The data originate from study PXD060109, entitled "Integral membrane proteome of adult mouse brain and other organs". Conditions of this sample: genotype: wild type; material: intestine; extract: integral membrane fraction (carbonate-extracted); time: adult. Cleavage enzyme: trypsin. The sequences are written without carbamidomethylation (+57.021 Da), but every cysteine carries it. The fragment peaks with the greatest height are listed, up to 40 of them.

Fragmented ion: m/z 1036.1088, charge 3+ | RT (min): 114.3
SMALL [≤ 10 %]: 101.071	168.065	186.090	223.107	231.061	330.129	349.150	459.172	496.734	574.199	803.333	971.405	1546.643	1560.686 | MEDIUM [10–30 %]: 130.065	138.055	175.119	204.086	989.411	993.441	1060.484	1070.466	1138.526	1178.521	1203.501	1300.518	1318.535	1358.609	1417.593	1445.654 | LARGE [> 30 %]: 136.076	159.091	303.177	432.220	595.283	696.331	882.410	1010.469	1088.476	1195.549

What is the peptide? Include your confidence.
ETWDDRWVN[Deamidated]DVEDSYGQQWTYEQR
Chance of being right: 0.98
Also possible: none

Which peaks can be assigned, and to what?
101.071 Imm-Q | 136.076 Imm-Y | 159.091 Imm-W | 175.119 y1 | 231.061 DD internal | 303.177 y2 | 330.129 VN[Deamidated]D internal | 349.150 YGQ internal | 432.220 y3 | 459.172 N[Deamidated]DVE internal | 496.734 y7-18(2+) | 595.283 y4 | 696.331 y5 | 803.333 b6 | 882.410 y6 | 971.405 b7-18 | 989.411 b7 | 993.441 y7-17 | 1010.469 y7 | 1060.484 a8 | 1070.466 b8-18 | 1088.476 b8 | 1138.526 y8 | 1178.521 y9-17 | 1195.549 y9 | 1203.501 b9 | 1300.518 b10-18 | 1318.535 b10 | 1358.609 y10 | 1417.593 b11 | 1445.654 y11 | 1546.643 b12